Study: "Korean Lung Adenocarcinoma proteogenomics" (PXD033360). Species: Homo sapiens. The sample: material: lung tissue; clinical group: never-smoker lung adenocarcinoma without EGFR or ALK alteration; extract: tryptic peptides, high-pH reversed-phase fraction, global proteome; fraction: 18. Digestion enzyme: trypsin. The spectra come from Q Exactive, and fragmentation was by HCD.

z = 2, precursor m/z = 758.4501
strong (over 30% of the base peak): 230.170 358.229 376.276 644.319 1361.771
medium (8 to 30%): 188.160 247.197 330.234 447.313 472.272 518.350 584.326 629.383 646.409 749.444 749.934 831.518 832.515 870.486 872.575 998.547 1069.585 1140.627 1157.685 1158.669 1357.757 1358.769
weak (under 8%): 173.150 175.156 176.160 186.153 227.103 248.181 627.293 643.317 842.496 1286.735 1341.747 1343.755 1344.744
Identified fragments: 230.17 cleaved tag | 330.23 a1 | 358.23 b1 | 376.28 y1 | 447.31 y2 | 472.27 b2 | 518.35 y3 | 627.29 b4-NH3 | 629.38 y4-NH3 | 644.32 b4 | 646.41 y4 | 749.44 prec-H2O 2+ | 749.93 prec-NH3 2+ | 842.50 a6 | 870.49 b6 | 872.58 y6 | 998.55 b7 | 1069.59 b8 | 1140.63 b9 | 1158.67 y9
Proposed sequence: (tmt)-QNGDLLQAAK(tmt) 99%
PTMs: a TMT 6/10/11-plex tag on the N-terminus and a TMT 6/10/11-plex tag on K10 | Monoisotopic mass: 1514.8822 Da | Precursor mass error: +2.2 ppm | Share of listed intensity explained: 74% | Protein: Interferon-induced protein with tetratricopeptide repeats 3 (IFIT3, O14879) | Taxon: Homo sapiens